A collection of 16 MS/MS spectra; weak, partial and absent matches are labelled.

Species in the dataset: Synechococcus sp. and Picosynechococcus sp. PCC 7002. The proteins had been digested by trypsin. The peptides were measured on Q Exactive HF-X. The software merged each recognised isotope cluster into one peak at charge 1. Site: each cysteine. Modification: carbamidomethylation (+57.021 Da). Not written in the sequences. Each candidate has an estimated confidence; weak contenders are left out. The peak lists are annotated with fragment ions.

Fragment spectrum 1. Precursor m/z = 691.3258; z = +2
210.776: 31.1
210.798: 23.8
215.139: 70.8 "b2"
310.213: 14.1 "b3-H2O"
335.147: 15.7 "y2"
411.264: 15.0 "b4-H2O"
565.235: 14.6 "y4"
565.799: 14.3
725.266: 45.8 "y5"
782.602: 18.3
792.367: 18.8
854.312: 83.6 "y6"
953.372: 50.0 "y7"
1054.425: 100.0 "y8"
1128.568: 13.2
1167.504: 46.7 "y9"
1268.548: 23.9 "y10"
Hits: {"ITITVECTECR": "confident"}

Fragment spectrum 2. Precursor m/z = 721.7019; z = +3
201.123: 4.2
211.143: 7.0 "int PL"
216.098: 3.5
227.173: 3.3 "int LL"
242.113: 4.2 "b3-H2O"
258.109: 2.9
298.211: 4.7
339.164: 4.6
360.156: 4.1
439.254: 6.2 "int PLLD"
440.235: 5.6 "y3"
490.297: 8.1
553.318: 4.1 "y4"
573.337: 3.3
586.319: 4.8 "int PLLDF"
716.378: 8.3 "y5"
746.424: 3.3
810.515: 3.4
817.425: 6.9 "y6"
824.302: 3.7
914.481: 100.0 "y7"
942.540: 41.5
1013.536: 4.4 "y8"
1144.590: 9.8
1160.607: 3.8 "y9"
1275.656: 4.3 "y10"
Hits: {"ASTGTM(+15.99)PLLDFVPTYLHQR": "probable"}

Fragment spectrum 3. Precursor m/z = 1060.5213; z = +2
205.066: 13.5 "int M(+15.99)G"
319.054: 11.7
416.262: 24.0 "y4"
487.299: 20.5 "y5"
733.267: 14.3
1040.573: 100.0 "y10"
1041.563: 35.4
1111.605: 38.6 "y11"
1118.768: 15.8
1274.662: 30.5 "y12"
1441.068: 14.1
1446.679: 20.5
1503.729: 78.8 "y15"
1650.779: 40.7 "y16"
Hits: {"IAVDAM(+15.99)GGDYAPDEIVAGAIR": "probable"}

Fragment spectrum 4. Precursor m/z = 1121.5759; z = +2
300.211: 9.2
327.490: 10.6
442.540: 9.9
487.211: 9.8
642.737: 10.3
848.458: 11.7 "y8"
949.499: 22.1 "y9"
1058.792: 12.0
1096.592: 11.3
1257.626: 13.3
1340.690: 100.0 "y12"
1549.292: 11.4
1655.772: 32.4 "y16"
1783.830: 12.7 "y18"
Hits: {"VVIFGAGSGNPFFTTDTTAALR": "possible"}

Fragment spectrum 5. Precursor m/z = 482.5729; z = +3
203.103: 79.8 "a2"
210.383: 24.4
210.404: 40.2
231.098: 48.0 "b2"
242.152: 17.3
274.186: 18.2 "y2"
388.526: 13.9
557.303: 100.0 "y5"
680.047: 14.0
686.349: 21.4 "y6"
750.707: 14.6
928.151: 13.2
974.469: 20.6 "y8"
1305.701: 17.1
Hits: {"TEIQCKEPGEVR": "probable"}

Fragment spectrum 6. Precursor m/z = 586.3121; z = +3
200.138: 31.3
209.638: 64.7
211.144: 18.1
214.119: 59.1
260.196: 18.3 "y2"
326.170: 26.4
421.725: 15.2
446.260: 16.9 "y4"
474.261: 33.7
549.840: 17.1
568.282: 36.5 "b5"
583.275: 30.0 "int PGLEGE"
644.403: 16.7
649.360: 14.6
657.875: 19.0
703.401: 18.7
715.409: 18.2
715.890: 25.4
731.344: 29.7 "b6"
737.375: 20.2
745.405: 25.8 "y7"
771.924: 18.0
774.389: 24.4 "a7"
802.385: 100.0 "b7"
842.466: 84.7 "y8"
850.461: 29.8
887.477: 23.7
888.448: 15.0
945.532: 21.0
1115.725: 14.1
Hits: {"NRAPEYALPGLEGEIK": "probable"}

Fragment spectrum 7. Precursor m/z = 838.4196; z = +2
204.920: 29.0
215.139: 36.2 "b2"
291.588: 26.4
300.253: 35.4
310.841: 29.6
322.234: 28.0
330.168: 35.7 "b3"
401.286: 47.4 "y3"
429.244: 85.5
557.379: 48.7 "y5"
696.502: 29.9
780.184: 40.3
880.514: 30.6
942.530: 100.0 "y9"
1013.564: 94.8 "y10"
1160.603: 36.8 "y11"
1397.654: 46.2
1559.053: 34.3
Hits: {"TLDEGM(+15.99)AGDNVGVLLR": "probable"}

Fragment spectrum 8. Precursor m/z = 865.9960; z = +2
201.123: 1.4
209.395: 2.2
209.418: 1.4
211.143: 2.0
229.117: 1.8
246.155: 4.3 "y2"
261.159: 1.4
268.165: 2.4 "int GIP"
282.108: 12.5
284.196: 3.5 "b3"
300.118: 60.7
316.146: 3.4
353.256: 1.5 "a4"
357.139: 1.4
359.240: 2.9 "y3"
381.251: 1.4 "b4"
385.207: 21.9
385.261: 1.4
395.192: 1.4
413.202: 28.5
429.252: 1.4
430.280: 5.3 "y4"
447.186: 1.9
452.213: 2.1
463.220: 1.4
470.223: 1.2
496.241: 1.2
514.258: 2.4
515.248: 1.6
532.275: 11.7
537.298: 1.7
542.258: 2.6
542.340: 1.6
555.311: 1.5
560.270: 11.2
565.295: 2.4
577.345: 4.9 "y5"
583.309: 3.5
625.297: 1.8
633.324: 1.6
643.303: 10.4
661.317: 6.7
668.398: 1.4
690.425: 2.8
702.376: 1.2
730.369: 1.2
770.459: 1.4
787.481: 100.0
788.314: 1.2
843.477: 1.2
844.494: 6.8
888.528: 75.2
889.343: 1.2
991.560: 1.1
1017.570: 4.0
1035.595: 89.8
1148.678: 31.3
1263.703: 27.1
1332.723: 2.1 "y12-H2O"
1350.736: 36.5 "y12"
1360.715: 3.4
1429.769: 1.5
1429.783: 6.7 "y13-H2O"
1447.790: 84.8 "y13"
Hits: {"LGIPTDLFTPVFAIAR": "probable"}

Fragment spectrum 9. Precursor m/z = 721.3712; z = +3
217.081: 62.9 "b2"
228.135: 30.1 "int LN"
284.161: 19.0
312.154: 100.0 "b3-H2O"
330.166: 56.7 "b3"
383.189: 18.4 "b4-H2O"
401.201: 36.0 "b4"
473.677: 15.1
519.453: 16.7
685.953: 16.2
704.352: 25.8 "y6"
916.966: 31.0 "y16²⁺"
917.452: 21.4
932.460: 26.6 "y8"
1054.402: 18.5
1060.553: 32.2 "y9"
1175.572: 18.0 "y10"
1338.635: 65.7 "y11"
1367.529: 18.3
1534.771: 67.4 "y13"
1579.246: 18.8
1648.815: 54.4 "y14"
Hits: {"DTIALNPVYDKLDEKNGEK": "confident"}

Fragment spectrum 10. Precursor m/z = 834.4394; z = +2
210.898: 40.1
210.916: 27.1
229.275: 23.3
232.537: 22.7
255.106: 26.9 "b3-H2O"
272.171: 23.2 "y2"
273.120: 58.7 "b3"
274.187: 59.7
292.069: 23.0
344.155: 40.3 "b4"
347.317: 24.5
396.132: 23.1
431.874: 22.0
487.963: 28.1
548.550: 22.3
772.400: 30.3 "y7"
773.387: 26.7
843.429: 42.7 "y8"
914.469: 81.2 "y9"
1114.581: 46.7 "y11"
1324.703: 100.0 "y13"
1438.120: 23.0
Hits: {"GSQAPLSLAAGEDAKPR": "probable"}

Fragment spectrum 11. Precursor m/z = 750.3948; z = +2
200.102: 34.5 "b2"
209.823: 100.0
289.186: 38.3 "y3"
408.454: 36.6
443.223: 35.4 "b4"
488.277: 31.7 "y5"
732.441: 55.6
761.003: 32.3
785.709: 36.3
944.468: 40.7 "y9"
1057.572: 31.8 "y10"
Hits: {"AQKDLEQAQAQAAK": "probable"}

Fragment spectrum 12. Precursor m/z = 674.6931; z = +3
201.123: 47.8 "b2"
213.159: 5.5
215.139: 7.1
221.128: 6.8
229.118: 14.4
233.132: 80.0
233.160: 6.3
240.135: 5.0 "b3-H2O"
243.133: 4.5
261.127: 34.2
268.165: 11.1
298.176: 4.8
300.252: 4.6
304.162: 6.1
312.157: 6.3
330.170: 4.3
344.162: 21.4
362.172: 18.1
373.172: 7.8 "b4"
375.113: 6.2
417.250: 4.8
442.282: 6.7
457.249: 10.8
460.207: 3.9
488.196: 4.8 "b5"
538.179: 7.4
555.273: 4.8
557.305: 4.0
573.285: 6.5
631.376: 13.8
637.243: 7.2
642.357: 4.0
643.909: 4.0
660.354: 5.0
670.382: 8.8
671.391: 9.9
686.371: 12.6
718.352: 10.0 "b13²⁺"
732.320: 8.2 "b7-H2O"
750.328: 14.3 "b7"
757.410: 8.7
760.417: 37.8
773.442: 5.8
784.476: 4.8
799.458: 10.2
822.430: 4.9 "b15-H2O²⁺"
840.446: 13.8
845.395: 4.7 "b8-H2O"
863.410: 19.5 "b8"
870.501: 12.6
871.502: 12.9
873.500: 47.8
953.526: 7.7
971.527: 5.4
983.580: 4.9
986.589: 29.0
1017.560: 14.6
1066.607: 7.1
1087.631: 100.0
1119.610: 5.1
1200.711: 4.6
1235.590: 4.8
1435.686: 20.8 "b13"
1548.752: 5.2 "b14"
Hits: {"LSGDDYVLLSEKDILATVA": "probable"}

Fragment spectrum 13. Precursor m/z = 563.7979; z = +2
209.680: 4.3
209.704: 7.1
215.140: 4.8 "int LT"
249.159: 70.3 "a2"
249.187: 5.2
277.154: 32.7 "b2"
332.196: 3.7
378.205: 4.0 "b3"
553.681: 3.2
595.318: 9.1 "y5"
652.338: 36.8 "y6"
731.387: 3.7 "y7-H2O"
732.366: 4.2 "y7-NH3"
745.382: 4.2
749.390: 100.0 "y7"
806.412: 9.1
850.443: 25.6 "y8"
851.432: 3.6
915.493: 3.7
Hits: {"YLTPGGYSLR": "probable"}

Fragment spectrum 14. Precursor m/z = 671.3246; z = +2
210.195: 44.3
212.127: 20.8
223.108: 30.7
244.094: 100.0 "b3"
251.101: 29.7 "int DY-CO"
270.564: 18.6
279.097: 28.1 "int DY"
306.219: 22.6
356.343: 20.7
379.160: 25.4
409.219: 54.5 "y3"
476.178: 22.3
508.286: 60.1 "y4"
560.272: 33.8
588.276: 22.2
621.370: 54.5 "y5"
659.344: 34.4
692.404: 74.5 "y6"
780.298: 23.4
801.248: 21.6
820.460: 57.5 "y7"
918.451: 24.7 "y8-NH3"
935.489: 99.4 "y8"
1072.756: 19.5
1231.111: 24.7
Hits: {"AGDYDQALVAYR": "confident"}

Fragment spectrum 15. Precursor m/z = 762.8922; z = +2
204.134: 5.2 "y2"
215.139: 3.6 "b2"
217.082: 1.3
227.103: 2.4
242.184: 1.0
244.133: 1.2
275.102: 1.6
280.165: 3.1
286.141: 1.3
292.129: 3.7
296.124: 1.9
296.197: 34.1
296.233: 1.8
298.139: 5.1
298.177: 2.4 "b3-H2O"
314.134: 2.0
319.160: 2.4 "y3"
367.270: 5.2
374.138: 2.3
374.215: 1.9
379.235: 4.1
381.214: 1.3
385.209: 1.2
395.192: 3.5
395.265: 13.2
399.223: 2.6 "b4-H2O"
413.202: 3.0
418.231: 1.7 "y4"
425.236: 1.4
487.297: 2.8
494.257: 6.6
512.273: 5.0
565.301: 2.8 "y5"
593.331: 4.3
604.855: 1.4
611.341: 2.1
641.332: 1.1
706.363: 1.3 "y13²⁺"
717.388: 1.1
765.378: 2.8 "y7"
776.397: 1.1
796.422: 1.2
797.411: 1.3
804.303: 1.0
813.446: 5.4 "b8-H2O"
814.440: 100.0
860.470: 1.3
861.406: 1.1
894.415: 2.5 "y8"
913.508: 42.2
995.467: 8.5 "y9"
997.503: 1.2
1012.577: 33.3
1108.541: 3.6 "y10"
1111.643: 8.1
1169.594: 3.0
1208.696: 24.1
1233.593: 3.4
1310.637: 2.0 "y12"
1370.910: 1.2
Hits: {"ITTTLTEAEFVDGK": "probable"}

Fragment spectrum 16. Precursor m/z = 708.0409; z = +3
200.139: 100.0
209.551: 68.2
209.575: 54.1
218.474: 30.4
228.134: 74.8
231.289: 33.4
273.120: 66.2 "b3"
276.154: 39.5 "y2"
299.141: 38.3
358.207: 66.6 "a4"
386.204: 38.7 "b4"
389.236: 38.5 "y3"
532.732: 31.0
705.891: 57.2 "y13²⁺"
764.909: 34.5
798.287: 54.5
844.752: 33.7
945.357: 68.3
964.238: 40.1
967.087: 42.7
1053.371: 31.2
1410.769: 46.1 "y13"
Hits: {"ASNIYYPDAADKPTLIIEK": "probable"}